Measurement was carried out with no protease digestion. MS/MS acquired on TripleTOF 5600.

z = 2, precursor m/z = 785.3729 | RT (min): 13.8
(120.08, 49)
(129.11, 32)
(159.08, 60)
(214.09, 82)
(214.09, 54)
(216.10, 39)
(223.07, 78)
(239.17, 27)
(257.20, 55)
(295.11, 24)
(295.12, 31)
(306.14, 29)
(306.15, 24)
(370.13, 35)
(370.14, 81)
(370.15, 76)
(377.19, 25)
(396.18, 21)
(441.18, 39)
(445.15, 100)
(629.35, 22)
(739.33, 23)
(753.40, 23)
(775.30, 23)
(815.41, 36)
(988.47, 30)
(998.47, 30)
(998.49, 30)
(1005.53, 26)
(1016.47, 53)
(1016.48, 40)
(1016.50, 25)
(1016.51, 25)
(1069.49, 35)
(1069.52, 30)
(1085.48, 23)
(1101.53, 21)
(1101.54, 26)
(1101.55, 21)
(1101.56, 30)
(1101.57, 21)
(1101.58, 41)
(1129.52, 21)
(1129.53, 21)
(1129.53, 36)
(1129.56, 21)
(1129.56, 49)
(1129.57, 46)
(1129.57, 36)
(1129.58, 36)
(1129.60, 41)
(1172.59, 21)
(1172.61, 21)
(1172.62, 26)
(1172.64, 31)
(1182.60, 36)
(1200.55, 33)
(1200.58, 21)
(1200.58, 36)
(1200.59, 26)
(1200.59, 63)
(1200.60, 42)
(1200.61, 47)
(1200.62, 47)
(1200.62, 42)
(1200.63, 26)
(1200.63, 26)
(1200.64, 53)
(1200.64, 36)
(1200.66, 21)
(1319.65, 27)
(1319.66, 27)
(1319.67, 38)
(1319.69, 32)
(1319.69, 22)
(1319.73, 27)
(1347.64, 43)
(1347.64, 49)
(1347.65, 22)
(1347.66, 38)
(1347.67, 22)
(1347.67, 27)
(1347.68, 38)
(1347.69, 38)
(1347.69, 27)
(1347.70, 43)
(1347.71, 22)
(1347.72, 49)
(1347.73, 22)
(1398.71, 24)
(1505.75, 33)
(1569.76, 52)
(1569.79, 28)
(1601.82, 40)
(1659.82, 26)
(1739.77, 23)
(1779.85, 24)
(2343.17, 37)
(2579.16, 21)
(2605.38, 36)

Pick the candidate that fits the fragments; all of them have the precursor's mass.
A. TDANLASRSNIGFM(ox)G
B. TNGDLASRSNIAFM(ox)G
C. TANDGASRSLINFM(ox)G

Which one? B, TNGDLASRSNIAFM(ox)G. b and y ions matched: 4 for A, 12 for B and 4 for C.

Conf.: very high
Peaks accounted for: 223.07 (y2), 370.14 (y3), 441.18 (y4), 998.47 (y9), 1069.52 (y10), 1182.60 (y11), 216.10 (b2), 815.41 (b8), 1016.47 (b10), 1129.56 (b11), 1200.59 (b12), 1347.66 (b13), 159.08 (y2-CH4SO), 306.14 (y3-CH4SO), 370.13 (b4-H2O), 739.33 (b14-NH3++), 1101.56 (a11), 1172.61 (a12), 1319.67 (a13), 120.08 (imm(F))